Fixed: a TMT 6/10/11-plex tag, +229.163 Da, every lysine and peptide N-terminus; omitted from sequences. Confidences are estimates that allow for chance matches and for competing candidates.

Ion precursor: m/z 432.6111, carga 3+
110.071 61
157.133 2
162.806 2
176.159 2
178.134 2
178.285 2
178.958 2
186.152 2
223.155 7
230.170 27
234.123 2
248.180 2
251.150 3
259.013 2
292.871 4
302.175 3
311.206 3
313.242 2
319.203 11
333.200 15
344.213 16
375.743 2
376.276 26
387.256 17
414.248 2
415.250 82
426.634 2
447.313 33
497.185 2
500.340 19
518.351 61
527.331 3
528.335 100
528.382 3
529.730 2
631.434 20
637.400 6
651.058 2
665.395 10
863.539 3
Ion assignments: y1 +K at 376.276 | y2 +A at 447.313 | y3 +A at 518.351 | y4 +L at 631.434 | b1 +N at 344.213 | b2 +A at 415.250 | b3 +L at 528.335 | b4 +H at 665.395 | b4 2+ at 333.200 | a2 at 387.256 | a3 at 500.340 | a4 at 637.400 | int. LH-CO at 223.155 | int. LH at 251.150 | imm. H at 110.071 | intact tag at 230.170
Sequence: NALHLAAK
Match probability: 99%
Modifications: only the fixed ones
Elemental formula: C53[13C]8H104N14[15N]2O14
Calculated monoisotopic mass: 1294.8127 Da
Error: -0.9 ppm
Intensity explained: 89%
Backbone bonds with an ion: 7 of 7
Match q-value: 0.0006
Observed mass: 1294.811 Da
Residues the ladder does not order: none

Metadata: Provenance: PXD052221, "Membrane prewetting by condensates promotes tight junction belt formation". Taxon: Canis lupus familiaris. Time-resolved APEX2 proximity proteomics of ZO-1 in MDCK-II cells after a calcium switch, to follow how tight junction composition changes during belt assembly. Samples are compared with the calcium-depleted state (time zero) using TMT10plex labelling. Digestion was done with trypsin. Run on Orbitrap Fusion Lumos.